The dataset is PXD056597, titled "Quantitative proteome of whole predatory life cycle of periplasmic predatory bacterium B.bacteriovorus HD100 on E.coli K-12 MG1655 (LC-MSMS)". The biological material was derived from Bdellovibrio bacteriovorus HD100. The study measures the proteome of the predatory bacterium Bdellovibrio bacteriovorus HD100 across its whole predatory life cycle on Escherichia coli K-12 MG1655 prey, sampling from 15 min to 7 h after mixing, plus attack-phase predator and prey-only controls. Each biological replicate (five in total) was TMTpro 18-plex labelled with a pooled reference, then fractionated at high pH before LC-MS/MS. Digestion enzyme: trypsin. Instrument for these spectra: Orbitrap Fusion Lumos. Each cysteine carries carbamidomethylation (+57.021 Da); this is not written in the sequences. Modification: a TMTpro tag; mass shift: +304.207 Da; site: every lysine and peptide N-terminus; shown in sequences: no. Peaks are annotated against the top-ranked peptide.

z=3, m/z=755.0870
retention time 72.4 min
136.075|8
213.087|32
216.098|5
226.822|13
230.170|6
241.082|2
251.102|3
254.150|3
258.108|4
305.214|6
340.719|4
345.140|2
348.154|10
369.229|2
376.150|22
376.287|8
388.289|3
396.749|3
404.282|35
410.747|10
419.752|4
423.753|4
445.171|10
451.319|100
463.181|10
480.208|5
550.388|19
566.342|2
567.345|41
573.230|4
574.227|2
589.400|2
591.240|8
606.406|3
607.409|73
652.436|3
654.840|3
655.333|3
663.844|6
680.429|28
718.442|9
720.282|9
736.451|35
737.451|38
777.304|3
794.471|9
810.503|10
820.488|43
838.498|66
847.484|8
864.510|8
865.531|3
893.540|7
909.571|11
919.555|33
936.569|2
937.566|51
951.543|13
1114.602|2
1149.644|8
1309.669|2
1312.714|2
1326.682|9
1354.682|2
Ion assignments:
- Imm-Y, 136.075
- internal PD, 213.087
- internal SQ, 216.098
- internal YS, 251.102
- internal QE, 258.108
- cleaved tag, 305.214
- internal SQE, 345.140
- internal PDY, 376.150
- a1, 376.287
- b1, 404.282
- y5-H2O 2+, 423.753
- y1, 451.319
- internal PDYS, 463.181
- y2, 550.388
- b2, 567.345
- y3-H2O, 589.400
- internal PDYSQ, 591.240
- y3, 607.409
- a3, 652.436
- y9-H2O 2+, 654.840
- y9-NH3 2+, 655.333
- y9 2+, 663.844
- b3, 680.429
- y4-H2O, 718.442
- internal PDYSQE, 720.282
- y4, 736.451
- b4, 737.451
- a5, 810.503
- b5-H2O, 820.488
- b5, 838.498
- y5-NH3, 847.484
- y5, 864.510
- a6, 909.571
- b6-H2O, 919.555
- b6, 937.566
- y6, 951.543
- y7, 1114.602
- b8, 1149.644
- y9-NH3, 1309.669
- b9, 1312.714
- y9, 1326.682
Suggested sequence: VYLGTVPDYSQEGVK
Certainty: 0.99
Molecular formula: C91[13C]14H165N19[15N]4O31
Precursor error: -0.1 ppm
Bonds covered: 13 of 14
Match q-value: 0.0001
Protein: Component of the Tol biopolymer transport system (Bd2053, Q6MLF8)
Position in protein: 888-902
Organism: Bdellovibrio bacteriovorus
Neutral mass: 2262.239 Da